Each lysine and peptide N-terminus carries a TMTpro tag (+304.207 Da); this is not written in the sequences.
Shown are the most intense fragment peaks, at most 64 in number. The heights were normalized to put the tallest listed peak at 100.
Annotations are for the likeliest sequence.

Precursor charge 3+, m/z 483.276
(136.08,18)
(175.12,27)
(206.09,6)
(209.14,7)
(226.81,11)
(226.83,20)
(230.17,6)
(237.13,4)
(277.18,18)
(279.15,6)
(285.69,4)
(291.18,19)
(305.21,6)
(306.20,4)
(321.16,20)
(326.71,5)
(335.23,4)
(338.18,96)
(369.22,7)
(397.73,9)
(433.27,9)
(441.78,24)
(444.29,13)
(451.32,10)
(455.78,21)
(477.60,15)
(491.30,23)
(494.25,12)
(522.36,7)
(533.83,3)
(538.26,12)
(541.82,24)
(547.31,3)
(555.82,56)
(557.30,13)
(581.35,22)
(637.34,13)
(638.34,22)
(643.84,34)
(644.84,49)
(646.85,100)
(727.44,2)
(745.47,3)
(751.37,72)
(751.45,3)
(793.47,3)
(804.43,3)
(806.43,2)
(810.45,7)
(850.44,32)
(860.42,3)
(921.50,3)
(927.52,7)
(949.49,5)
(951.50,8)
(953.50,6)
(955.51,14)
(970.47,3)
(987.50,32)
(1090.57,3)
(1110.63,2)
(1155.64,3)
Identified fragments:
- y1, 175.12
- y2, 338.18
- y4, 538.26
- y5, 637.34
- y7, 751.37
- y8, 850.44
- y9, 987.50
- y9²⁺, 494.25
- b6²⁺, 455.78
- b7²⁺, 491.30
- b8, 1110.63
- b8²⁺, 555.82
- y2-NH3, 321.16
- y9-NH3, 970.47
- b2-NH3, 581.35
- b2-NH3²⁺, 291.18
- b4-NH3²⁺, 369.22
- b5-H2O, 793.47
- b5-NH3²⁺, 397.73
- b8-NH3²⁺, 547.31
- parent-NH3³⁺, 477.60
- int. HV-CO, 209.14
- int. HV, 237.13
- imm Y, 136.08
- whole tag, 305.21
Leading candidate: RHVGGVAEYR
Estimated confidence: very high, 99%
Molecular formula: C57[13C]7H103N19[15N]2O17; Calculated mass: 1446.8016 Da; Matched intensity: 54%; Cleavages seen: 8 of 9; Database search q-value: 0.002; Observed mass: 1446.806 Da

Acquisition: Protease: trypsin. The experiment used Orbitrap Fusion Lumos as its mass spectrometer.